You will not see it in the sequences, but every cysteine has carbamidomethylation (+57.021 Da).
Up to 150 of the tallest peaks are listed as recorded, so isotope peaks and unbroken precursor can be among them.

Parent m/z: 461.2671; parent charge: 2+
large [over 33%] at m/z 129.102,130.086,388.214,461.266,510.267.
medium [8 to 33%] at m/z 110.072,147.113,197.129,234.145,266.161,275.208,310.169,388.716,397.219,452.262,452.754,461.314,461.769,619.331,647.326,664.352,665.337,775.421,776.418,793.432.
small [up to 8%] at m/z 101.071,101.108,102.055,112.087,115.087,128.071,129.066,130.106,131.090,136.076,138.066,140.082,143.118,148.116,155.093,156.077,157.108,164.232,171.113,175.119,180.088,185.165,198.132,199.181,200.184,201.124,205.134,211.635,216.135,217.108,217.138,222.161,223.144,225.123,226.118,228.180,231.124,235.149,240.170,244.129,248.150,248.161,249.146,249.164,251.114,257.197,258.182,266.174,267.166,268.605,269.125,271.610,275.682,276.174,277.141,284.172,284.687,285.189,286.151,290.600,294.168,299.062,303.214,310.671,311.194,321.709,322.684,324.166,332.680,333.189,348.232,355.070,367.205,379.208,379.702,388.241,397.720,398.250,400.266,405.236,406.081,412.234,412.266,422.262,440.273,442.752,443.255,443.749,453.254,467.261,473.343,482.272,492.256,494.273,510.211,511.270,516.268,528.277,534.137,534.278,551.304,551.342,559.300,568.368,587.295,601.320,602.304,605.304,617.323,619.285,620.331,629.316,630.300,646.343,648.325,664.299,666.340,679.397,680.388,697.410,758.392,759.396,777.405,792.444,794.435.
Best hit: (pyro)-QIERHKK
Match confidence: 50%
Runners-up: (pyro)-QLERHKK (confidence 50%)
Neutral mass: 920.520 Da
Fragment matches, taking the likeliest candidate:
imm. Q 101.071
imm. K 101.108
imm. E 102.055
imm. H 110.072
imm. R-NH3 112.087
y1-H2O 129.102
y1-NH3 130.086
y1-H2O isotope 130.106
y1-NH3 isotope 131.090
y1 147.113
y1 isotope 148.116
a2 197.129
a2 isotope 198.132
b2 225.123
y2-H2O 257.197
y2-NH3 258.182
int(HK) 266.161
int(RH-CO) 266.174
int(HK) isotope 267.166
y2 275.208
y4-NH3 2+ 276.174
y4 2+ 284.687
y4 2+ isotope 285.189
int(ER) 286.151
int(RH) 294.168
b5 2+ 324.166
b6-H2O 2+ 379.208
b6-NH3 2+ 379.702
b6 2+ 388.214
b6 2+ isotope 388.716
y3 412.266
int(RHK) 422.262
p-H2O 2+ 452.262
p-NH3 2+ 452.754
p-NH3 2+ isotope 453.254
p 2+ 461.266
p 2+ isotope 461.769
a4 482.272
b4-H2O 492.256
b4 510.267
b4 isotope 511.270
int(ERHK) 551.304
y4-NH3 551.342
y4 568.368
a5 619.331
a5 isotope 620.331
b5-H2O 629.316
b5-NH3 630.300
b5 647.326
b5 isotope 648.325
y5-H2O 679.397
y5-NH3 680.388
y5 697.410
b6-NH3 758.392
b6-NH3 isotope 759.396
b6 775.421
b6 isotope 776.418

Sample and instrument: The sample under study is from Mus musculus. Experimental condition: fraction: SAX fraction pH 11. Digestion protease: trypsin. Fragmentation used: HCD.